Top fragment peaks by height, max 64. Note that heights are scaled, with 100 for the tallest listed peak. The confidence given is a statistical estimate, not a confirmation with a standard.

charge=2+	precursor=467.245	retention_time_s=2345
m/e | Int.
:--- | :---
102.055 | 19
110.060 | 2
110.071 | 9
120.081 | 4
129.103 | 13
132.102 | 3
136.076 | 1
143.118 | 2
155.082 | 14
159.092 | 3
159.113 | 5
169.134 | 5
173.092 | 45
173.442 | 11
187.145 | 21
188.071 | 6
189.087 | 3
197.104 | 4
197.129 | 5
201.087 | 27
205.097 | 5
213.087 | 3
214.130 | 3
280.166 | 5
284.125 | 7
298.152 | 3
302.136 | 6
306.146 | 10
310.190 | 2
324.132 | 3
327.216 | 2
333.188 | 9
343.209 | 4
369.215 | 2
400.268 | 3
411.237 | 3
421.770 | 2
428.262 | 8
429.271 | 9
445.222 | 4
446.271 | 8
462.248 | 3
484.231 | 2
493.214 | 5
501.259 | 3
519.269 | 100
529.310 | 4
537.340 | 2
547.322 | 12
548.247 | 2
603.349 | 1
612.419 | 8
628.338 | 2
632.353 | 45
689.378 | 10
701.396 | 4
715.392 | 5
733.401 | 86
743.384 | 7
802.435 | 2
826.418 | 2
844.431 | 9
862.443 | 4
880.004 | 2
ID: AETLGRTW (99%)
Formula: C41H64N12O13
Share of listed intensity explained: 64%
Bonds covered: 7 of 7
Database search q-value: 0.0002
Organism: Homo sapiens
Measured neutral mass: 932.475 Da
Order taken from the database: none
Labelled peaks: imm(E) at 102.055; imm(W) at 159.092; a2 at 173.092; b2 at 201.087; y1 at 205.097; int(GR) at 214.130; b3-H2O at 284.125; b3 at 302.136; y2 at 306.146; int(LGR) at 327.216; int(TLGR) at 428.262; y3-NH3 at 445.222; y3 at 462.248; y4-H2O at 501.259; y4 at 519.269; b6 at 628.338; y5 at 632.353; y6-H2O at 715.392; y6 at 733.401; y7-H2O at 844.431; y7 at 862.443

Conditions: The sample comes from Homo sapiens. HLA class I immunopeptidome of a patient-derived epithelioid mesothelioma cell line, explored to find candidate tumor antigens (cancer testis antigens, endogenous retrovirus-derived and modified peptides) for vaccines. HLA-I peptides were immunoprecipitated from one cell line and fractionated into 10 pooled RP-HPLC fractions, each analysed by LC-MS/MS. No protease was used to prepare these peptides. Instrument for these spectra: Orbitrap Fusion.